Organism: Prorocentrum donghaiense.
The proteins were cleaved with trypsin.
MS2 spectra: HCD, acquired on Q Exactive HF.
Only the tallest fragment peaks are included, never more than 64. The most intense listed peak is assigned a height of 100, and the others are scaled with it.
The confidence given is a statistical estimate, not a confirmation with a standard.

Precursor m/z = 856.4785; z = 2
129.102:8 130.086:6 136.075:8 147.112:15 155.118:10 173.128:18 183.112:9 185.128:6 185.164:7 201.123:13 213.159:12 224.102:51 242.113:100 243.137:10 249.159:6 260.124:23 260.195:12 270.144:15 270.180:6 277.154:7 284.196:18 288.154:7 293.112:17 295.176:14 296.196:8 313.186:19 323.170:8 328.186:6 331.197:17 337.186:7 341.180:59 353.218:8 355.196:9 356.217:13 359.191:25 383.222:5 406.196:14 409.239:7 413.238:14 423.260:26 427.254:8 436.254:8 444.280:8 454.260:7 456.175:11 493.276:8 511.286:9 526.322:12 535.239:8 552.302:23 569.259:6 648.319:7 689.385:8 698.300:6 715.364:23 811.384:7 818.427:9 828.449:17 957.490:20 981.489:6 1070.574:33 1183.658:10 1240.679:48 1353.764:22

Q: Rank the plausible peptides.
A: ASTVLGIIELYEYLK [0.99]

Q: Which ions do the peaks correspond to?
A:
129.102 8 y_1-H2O
130.086 6 y_1-NH3
136.075 8 imm. Y
147.112 15 y_1
155.118 10 unknown
173.128 18 internal TV-CO
183.112 9 internal TV-H2O
185.128 6 unknown
185.164 7 internal VL-CO
201.123 13 internal TV
213.159 12 internal VL
224.102 51 unknown
242.113 100 b_3-H2O
243.137 10 unknown
249.159 6 internal LY-CO
260.124 23 b_3
260.195 12 y_2
270.144 15 internal STV-H2O
270.180 6 internal VLG
277.154 7 internal LY
284.196 18 internal LGI
288.154 7 internal STV
293.112 17 internal YE
295.176 14 unknown
296.196 8 unknown
313.186 19 unknown
323.170 8 unknown
328.186 6 unknown
331.197 17 a_4
337.186 7 unknown
341.180 59 b_4-H2O
353.218 8 unknown
355.196 9 unknown
356.217 13 internal IIE
359.191 25 b_4
383.222 5 unknown
406.196 14 internal ELY
409.239 7 unknown
413.238 14 internal GIIE
423.260 26 y_3
427.254 8 unknown
436.254 8 unknown
444.280 8 unknown
454.260 7 b_5-H2O
456.175 11 internal YEY
493.276 8 unknown
511.286 9 b_6-H2O
526.322 12 unknown
535.239 8 internal ELYE
552.302 23 y_4
569.259 6 internal LYEY
648.319 7 unknown
689.385 8 unknown
698.300 6 unknown
715.364 23 y_5
811.384 7 unknown
818.427 9 unknown
828.449 17 y_6
957.490 20 y_7
981.489 6 unknown
1070.574 33 y_8
1183.658 10 y_9
1240.679 48 y_10
1353.764 22 y_11

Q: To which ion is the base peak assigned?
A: The peak at m/z 242.113 belongs to b_3-H2O, i.e. the first 3 residues (AST), charge 1+ after loss of water.